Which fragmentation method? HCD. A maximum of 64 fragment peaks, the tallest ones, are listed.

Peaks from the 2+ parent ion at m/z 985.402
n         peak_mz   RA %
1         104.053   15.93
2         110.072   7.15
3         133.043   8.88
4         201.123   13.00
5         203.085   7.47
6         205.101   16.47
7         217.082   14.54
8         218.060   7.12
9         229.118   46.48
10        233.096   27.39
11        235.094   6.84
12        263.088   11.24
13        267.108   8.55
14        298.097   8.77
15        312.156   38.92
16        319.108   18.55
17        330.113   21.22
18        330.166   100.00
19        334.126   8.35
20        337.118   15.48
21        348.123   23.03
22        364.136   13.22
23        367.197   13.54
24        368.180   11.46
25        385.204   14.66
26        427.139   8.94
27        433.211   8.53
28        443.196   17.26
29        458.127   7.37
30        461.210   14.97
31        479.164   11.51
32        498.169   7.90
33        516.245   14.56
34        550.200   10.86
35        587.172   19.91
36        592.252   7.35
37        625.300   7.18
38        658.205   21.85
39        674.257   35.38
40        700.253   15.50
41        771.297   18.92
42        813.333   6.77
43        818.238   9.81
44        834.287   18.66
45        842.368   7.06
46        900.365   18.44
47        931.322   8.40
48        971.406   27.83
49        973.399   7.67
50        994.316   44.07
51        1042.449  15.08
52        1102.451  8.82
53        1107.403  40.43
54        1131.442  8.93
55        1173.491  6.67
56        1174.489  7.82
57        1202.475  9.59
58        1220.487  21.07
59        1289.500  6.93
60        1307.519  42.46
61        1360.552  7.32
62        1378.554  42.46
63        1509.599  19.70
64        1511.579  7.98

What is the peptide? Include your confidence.
LDTMMASLLC(cam)C(cam)HEAC(cam)GT (firm)

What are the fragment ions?
104.053 (immonium M), 110.072 (immonium H), 133.043 (immonium C(cam)), 201.123 (a2+), 203.085 (int MA), 205.101 (int TM-CO), 217.082 (int DT), 218.060 (int C(cam)G), 229.118 (b2+), 233.096 (int TM), 235.094 (int MM-CO), 263.088 (int MM), 267.108 (int HE), 298.097 (int C(cam)H), 312.156 (b3-H2O+), 319.108 (y3-H2O+), 330.113 (int DTM-H2O), 330.166 (b3+), 334.126 (int MMA), 337.118 (y3+), 348.123 (int DTM), 364.136 (int TMM), 427.139 (int C(cam)HE), 433.211 (a4+), 443.196 (b4-H2O+), 458.127 (int C(cam)C(cam)H), 461.210 (b4+), 479.164 (int DTMM), 587.172 (int C(cam)C(cam)HE), 592.252 (b5+), 674.257 (y6+), 834.287 (y7+), 994.316 (y8+), 1107.403 (y9+), 1202.475 (y10-H2O+), 1220.487 (y10+), 1289.500 (y11-H2O+), 1307.519 (y11+), 1360.552 (y12-H2O+), 1378.554 (y12+), 1509.599 (y13+)

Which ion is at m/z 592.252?
The signal at m/z 592.252 is annotated b5+: the first 5 residues (LDTMM), charge 1+.

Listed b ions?
b2, b3, b4 and b5.

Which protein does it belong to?
Alcohol dehydrogenase 1A (ADH1A, P07327), residues 273 to 289 (not unique: other genes encoding it, 2).

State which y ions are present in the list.
y3, y6, y7, y8, y9, y10, y11, y12 and y13.